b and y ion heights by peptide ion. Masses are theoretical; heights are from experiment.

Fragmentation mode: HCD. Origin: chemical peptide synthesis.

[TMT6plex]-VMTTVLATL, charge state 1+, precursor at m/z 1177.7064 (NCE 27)
1046.6117,589 = b8
945.5640,869 = b7
874.5269,999 = b6
761.4429,739 = b5
662.3745,280 = b4
561.3268,140 = b3
460.2791,130 = b2
329.2386,120 = b1

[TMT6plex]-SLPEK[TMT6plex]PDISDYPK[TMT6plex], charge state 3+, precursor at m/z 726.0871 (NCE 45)
1225.7192,30 = b7
1163.6146,90 = y8
1066.5618,20 = y7
1013.6395,30 = b5
951.5349,80 = y6
873.9875,20 = y11^2
838.4508,100 = y5
770.9348,100 = b10^2
760.9399,10 = y9^2
751.4188,50 = y4
713.4213,10 = b9^2
656.3817,190 = b4
636.3918,370 = y3
613.3633,260 = b7^2
527.3391,20 = b3
507.3234,80 = b5^2
473.3285,909 = y2
430.2863,500 = b2
376.2757,390 = y1
317.2022,999 = b1
237.1679,10 = y2^2

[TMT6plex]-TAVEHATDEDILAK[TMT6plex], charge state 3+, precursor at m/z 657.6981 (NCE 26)
1204.6622,30 = y9
1133.6251,90 = y8
1032.5775,70 = y7
917.5505,60 = y6
838.4620,30 = b6
798.4094,60 = b13^2
788.5079,120 = y5
767.4249,60 = b5
762.8908,200 = b12^2
706.3488,480 = b11^2
673.4810,150 = y4
671.3642,30 = y10^2
649.8068,999 = b10^2
630.3660,150 = b4
592.2933,190 = b9^2
567.3162,10 = y8^2
560.3969,490 = y3
527.7720,240 = b8^2
501.3234,20 = b3
470.2585,140 = b7^2
447.3128,460 = y2
419.7346,200 = b6^2
384.2161,280 = b5^2
376.2757,240 = y1